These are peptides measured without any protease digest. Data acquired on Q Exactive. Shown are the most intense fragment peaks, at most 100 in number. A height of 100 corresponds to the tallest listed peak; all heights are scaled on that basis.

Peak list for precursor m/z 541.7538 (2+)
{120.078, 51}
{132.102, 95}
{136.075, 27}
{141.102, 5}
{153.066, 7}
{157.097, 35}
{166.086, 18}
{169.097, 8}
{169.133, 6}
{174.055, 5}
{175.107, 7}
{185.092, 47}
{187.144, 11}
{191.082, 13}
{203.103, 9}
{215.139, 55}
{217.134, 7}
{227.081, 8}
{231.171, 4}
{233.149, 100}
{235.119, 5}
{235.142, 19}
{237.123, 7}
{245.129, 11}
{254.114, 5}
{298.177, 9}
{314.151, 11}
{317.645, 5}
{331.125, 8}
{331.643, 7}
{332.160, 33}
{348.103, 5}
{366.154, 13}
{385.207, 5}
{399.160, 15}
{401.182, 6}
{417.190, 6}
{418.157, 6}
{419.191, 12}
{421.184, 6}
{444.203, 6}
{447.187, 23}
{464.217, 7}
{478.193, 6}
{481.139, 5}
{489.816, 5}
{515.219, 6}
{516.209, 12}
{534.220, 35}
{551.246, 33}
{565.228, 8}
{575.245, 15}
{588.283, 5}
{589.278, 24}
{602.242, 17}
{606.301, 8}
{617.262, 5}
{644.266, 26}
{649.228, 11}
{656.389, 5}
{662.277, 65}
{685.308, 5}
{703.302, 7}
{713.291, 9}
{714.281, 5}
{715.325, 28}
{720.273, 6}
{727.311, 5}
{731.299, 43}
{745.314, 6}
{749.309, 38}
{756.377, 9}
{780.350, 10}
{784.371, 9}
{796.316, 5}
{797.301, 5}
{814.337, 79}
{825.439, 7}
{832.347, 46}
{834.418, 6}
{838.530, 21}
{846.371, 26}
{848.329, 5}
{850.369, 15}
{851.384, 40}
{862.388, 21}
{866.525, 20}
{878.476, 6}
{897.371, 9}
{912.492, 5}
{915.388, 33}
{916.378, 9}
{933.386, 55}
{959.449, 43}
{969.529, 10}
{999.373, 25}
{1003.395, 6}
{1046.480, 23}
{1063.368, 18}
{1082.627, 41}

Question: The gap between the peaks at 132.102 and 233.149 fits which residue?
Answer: Difference 101.047, in line with threonine (T) (residue mass 101.048).

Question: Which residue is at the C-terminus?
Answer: Leucine or isoleucine [L/I].

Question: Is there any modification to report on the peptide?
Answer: No reportable modification.

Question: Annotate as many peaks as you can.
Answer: y2 (233.149), y1 (132.102), b6 (662.277), b9-H2O (933.386), y2-H2O (215.139), b2 (185.092), b8-H2O (832.347), b7-H2O (731.299), b7 (749.309), a2 (157.097), b5 (534.220), b3 (332.160), b6-H2O (644.266), internal PFSD (447.187), internal PFSDQ (575.245), b4 (419.191), b5-H2O (516.209), internal PF (245.129), b3-H2O (314.151), internal TT (203.103), internal SDQ (331.125), internal PF-CO (217.134), internal TT-CO (175.107), internal SDQS (418.157), internal FSDQ (478.193), b4-H2O (401.182)

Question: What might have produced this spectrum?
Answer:
1. SPFSDQSTTL (prob. 98%)

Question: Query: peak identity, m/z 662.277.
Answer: For m/z 662.277, the assignment is b6: the first 6 residues (SPFSDQ), charge 1+.

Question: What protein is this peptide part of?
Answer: Inositol 1,4,5-trisphosphate-gated calcium channel ITPR1 (ITPR1, Q14643), residues 1502 to 1511.

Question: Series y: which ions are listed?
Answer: y1 and y2.

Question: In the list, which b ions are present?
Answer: b2, b3, b4, b5, b6 and b7.